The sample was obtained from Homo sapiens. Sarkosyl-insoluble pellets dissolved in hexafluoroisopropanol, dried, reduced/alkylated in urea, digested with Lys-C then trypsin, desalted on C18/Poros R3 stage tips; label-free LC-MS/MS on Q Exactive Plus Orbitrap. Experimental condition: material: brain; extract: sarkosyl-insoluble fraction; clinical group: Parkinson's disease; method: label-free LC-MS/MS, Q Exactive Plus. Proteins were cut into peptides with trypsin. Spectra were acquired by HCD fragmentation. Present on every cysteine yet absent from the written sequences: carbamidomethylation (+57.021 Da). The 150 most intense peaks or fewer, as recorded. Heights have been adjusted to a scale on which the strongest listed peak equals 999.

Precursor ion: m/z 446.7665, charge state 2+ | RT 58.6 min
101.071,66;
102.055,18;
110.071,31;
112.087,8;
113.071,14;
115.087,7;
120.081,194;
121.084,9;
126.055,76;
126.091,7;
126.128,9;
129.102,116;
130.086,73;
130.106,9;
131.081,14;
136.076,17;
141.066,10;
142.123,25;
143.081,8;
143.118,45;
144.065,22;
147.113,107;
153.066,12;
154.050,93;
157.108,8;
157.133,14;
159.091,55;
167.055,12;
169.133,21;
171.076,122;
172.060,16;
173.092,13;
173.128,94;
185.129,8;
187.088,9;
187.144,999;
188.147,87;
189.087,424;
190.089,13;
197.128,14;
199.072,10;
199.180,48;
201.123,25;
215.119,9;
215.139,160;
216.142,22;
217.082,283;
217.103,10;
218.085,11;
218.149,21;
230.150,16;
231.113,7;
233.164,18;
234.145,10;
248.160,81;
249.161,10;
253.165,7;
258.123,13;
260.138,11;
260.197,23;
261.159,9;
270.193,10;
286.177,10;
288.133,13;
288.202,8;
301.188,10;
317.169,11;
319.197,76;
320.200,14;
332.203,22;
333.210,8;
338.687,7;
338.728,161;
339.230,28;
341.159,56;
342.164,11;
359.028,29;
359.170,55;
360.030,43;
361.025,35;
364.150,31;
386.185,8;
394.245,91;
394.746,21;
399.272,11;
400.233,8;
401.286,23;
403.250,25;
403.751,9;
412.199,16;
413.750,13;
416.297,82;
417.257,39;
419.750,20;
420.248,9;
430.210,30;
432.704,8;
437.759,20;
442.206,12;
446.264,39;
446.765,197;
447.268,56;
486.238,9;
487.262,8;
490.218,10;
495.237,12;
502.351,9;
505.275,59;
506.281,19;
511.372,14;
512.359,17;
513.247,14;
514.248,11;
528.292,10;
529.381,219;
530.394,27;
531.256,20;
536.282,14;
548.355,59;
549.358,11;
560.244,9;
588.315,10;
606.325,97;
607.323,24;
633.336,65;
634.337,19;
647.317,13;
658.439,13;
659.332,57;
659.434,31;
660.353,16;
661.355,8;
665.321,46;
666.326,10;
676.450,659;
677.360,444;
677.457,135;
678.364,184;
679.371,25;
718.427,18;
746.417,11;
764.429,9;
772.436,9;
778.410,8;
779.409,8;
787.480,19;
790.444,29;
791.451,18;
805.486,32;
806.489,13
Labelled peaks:
147.113  y1 +K
260.197  y2 +I
416.297  y3 +R
529.381  y4 +L
676.450  y5 +F
338.728  y5++
805.486  y6 +E
403.250  y6++
217.082  b2 +SE
364.150  b3 +F
633.336  b5 +LR
317.169  b5++
746.417  b6 +I
129.102  y1-H2O
130.086  y1-NH3
399.272  y3-NH3
511.372  y4-H2O
512.359  y4-NH3
787.480  y6-H2O
394.245  y6-H2O++
199.072  b2-H2O
189.087  a2
718.427  a6
437.759  p-H2O++
446.765  p++
233.164  FL-CO internal
261.159  FL internal
270.193  LR internal
417.257  FLR internal
102.055  imm. E
112.087  imm. R-NH3
120.081  imm. F
121.084  imm. F M+1
130.106  y1-H2O M+1
190.089  a2 M+1
218.085  b2 M+1
339.230  y5++ M+1
394.746  y6-H2O++ M+1
403.751  y6++ M+1
447.268  p++ M+1
634.337  b5 M+1
677.457  y5 M+1
806.489  y6 M+1
What it could be:
1. SEFLRIK: 0.99
Monoisotopic mass: 891.5178 Da | Error: +0.7 ppm | Intensity explained: 44% | Source protein: Versican core protein (VCAN, P13611) | Position in protein: 59-65 | Protein's organism: Homo sapiens | Stretches of unproven order: none